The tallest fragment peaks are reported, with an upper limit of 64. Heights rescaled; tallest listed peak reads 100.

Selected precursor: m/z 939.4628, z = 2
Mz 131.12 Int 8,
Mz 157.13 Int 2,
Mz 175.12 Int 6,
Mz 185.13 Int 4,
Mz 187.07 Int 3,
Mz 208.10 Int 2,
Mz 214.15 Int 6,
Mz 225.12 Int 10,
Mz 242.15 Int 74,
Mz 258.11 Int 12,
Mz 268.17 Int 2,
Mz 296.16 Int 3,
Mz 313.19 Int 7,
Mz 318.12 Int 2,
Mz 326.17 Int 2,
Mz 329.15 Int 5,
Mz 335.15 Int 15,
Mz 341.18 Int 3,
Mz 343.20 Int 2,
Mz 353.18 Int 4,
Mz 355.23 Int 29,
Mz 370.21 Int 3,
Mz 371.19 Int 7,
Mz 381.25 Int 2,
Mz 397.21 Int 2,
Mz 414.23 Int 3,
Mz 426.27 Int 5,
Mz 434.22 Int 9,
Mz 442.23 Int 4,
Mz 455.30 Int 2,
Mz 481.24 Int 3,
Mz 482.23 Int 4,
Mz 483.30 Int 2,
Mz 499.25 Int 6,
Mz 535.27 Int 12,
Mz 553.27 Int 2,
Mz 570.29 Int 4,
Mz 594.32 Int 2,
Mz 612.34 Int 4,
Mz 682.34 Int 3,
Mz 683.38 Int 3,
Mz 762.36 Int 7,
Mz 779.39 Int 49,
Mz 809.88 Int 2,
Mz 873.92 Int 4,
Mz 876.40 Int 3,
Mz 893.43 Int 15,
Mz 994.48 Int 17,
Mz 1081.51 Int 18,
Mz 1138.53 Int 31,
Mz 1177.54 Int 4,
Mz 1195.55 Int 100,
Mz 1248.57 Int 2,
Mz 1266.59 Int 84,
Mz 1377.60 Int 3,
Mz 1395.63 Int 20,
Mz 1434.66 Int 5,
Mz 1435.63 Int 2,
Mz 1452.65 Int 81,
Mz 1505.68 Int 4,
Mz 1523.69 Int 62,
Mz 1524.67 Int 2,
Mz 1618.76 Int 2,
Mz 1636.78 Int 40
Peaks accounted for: 157.13 internal-LA-CO; 175.12 y1+; 185.13 internal-LA; 187.07 internal-GE; 214.15 a2+; 225.12 b2-NH3+; 242.15 b2+; 258.11 internal-AGE; 313.19 internal-QLA; 318.12 y2-NH3+; 329.15 internal-AGEA; 335.15 y2+; 355.23 b3+; 370.21 internal-QLAG; 371.19 internal-LAGE; 426.27 b4+; 434.22 y3+; 455.30 a5+; 483.30 b5+; 535.27 y4+; 594.32 b6-H2O+; 612.34 b6+; 682.34 y5+; 683.38 b7+; 779.39 y6+; 873.92 y17-H2O++; 876.40 y7-NH3+; 893.43 y7+; 994.48 y8+; 1081.51 y9+; 1138.53 y10+; 1177.54 y11-H2O+; 1195.55 y11+; 1266.59 y12+; 1395.63 y13+; 1434.66 y14-H2O+; 1435.63 y14-NH3+; 1452.65 y14+; 1505.68 y15-H2O+; 1523.69 y15+; 1618.76 y16-H2O+; 1636.78 y16+
Peptide call: IQLAGEAGGSTNPFTVC[Carbamidomethyl]R
Chance of being right: 99%
Alternative assignments: n/a
Modified residues: carbamidomethylation on C17 | Molecular formula: C79H128N24O27S | Matched intensity: 91% | Bonds covered: 16 of 17 | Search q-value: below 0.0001 | Source protein: 2-oxoglutarate/malate translocase OMT (OMT, A0A125YNC4) | Position in protein: 55-72 | Protein's organism: Toxoplasma gondii | Residues whose order the peaks leave open: I1-Q2

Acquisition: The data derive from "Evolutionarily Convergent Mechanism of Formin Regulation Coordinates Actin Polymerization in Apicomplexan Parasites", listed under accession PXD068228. Organism of origin: Toxoplasma gondii ME49. Sample conditions: strain: ME49; extract: in-gel tryptic digest. Digestion was done with trypsin. The spectra were recorded on Orbitrap Eclipse.